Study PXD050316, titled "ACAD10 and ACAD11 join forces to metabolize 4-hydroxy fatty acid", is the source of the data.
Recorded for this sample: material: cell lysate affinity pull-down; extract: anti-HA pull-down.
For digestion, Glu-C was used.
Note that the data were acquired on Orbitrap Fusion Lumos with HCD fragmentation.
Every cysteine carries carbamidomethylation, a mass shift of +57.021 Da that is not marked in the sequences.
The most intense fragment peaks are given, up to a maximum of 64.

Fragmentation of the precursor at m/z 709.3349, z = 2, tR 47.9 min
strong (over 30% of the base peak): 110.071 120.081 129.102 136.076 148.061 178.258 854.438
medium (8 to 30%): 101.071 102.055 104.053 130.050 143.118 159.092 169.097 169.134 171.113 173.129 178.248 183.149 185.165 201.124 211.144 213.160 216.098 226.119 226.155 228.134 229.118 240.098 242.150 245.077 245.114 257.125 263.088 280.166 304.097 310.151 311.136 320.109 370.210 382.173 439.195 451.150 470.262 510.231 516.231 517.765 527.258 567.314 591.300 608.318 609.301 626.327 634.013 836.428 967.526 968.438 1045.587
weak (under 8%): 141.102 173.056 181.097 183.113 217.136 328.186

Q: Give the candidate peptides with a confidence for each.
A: QQAAGAVLDLMGDE 99%

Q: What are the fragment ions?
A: a1 = 101.071, Imm-E = 102.055, Imm-M = 104.053, y1-H2O = 130.050, y1 = 148.061, int GAV = 228.134, b2-NH3 = 240.098, y2-H2O = 245.077, b2 = 257.125, y2 = 263.088, int MGD = 304.097, b3-H2O = 310.151, b3-NH3 = 311.136, y3 = 320.109, int VLD = 328.186, b4-NH3 = 382.173, b5-NH3 = 439.195, y4 = 451.150, b6-NH3 = 510.231, b6 = 527.258, b7-H2O = 608.318, b7-NH3 = 609.301, b7 = 626.327, b9-H2O = 836.428, b9 = 854.438, b10 = 967.526

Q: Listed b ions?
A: b2, b6, b7, b9 and b10.

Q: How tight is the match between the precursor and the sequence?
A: Calculated m/z 709.3350 implies an error of -0.2 ppm.

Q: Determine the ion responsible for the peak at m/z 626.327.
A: Peak at m/z 626.327, assigned b7: the first 7 residues (QQAAGAV), charge 1+.